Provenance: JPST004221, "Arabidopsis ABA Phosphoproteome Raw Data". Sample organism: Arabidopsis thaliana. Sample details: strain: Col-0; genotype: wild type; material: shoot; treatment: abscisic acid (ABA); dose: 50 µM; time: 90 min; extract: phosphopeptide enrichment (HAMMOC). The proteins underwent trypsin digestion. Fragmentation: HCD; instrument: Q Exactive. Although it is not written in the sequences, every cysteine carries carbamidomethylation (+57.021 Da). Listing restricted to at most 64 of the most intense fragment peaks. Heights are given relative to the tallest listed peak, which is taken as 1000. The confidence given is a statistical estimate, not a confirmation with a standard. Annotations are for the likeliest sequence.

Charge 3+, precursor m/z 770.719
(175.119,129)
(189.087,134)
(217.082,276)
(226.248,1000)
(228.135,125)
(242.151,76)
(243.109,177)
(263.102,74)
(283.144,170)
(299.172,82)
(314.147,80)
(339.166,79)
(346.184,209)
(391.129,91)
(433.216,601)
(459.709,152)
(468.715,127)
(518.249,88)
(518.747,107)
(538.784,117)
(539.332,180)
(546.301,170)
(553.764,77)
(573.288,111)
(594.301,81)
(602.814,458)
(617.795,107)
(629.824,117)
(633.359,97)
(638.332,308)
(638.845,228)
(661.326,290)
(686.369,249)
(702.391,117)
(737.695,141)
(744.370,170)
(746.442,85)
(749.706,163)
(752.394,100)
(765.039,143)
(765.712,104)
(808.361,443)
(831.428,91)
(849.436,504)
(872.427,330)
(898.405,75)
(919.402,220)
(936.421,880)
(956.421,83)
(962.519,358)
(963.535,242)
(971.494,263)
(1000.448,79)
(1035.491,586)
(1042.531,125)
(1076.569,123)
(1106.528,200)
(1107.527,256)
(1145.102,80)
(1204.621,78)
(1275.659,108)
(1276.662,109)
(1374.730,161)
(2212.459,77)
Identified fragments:
175.119  y1
346.184  y3
433.216  y4
546.301  y5
661.326  y6
808.361  y7
936.421  y8
468.715  y8^2
1035.491  y9
518.249  y9^2
1106.528  y10
553.764  y10^2
617.795  y11^2
217.082  b2
573.288  b5
686.369  b6
849.436  b7
962.519  b8
1076.569  b9
538.784  b9^2
1204.621  b10
602.814  b10^2
1275.659  b11
638.332  b11^2
1374.730  b12
872.427  y8-64
919.402  y8-17
459.709  y8-18^2
971.494  y9-64
1042.531  y10-64
831.428  b7-18
594.301  b10-17^2
629.824  b11-17^2
189.087  a2
765.039  precursor-17^3
228.135  internal IN
243.109  internal NQ
299.172  internal QAV
314.147  internal NQA
391.129  internal QM(ox)D
518.747  y9^2 isotope
1107.527  y10 isotope
1276.662  b11 isotope
First choice: SELKDLYINQAVQM(ox)DISGNR
How sure: confident
PTMs: oxidation on M14 | Monoisotopic mass: 2309.1322 Da | Bonds covered: 15 of 19 | Protein: Small ribosomal subunit protein eS7y (RPS7B, Q9M885) | Location: 39-58 | Taxon: Arabidopsis thaliana | Precursor neutral mass: 2309.135 Da